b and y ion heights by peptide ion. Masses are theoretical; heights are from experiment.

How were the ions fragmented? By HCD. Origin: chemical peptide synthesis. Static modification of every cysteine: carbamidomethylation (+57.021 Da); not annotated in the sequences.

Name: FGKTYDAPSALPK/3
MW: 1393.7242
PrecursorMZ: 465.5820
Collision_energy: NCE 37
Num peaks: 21
147.113 14 y1
205.097 4 b2
244.166 100 y2
306.689 21 y6^2+
333.192 6 b3
356.669 3 b6^2+
357.250 9 y3
392.187 1 b7^2+
428.287 6 y4
434.240 7 b4
484.230 1 b9^2+
515.319 25 y5
597.303 5 b5
612.372 22 y6
624.335 1 y12^2+
683.409 2 y7
712.330 9 b6
783.367 5 b7
798.436 2 y8
961.499 1 y9
1062.547 1 y10

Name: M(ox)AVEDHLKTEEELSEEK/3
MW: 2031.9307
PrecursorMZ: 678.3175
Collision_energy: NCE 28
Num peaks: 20
147.113 24 y1
219.080 36 b2
276.155 25 y2
318.148 34 b3
470.731 6 b8^2+
492.230 13 y4
605.314 15 y5
611.296 15 y10^2+
667.838 6 y11^2+
734.357 14 y6
736.367 24 y12^2+
793.881 20 y13^2+
814.877 5 b14^2+
858.402 75 y14^2+
863.399 23 y7
879.399 15 b15^2+
907.936 100 y15^2+
943.455 33 y16^2+
992.442 13 y8
1093.490 26 y9

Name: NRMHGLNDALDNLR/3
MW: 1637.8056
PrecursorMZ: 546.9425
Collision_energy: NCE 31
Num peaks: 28
175.119 10 y1
270.129 21 b4^2+
271.151 5 b2
288.203 3 y2
298.640 69 b5^2+
315.682 3 y5^2+
355.182 26 b6^2+
402.192 8 b3
402.246 25 y3
412.203 32 b7^2+
469.717 100 b8^2+
505.235 38 b9^2+
517.273 52 y4
539.251 32 b4
561.777 3 b10^2+
596.272 30 b5
619.291 9 b11^2+
630.357 56 y5
676.312 2 b12^2+
701.394 43 y6
709.356 11 b6
816.421 32 y7
823.399 4 b7
930.464 44 y8
938.426 4 b8
1009.463 4 b9
1043.548 4 y9
1100.569 7 y10

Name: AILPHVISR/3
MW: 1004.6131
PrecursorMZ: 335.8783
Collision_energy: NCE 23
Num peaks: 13
175.119 2 y1
185.128 15 b2
262.151 2 y2
266.666 1 b5^2+
298.213 1 b3
306.185 89 y5^2+
354.711 100 y6^2+
375.235 12 y3
411.253 72 y7^2+
467.795 10 y8^2+
474.303 19 y4
611.362 18 y5
708.415 13 y6

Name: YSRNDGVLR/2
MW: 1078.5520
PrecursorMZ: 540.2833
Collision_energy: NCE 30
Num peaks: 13
175.119 95 y1
251.103 9 b2
288.203 4 y2
407.204 11 b3
444.293 100 y4
458.752 12 y8^2+
521.247 4 b4
559.320 9 y5
636.274 95 b5
673.363 27 y6
693.295 11 b6
792.363 44 b7
905.448 56 b8

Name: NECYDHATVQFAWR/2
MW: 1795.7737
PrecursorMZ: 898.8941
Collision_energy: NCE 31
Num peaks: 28
175.119 27 y1
244.093 20 b2
361.198 15 y2
404.123 39 b3
432.235 18 y3
558.291 30 y9^2+
567.187 2 b4
579.304 24 y4
615.804 9 y10^2+
682.214 12 b5
697.336 14 y11^2+
707.362 40 y5
777.351 89 y12^2+
806.431 33 y6
819.273 34 b6
841.873 20 y13^2+
907.478 85 y7
978.516 100 y8
991.357 14 b8
1090.426 11 b9
1115.574 72 y9
1218.484 10 b10
1230.601 49 y10
1365.553 7 b11
1393.665 25 y11
1436.590 7 b12
1553.695 9 y12
1622.669 4 b13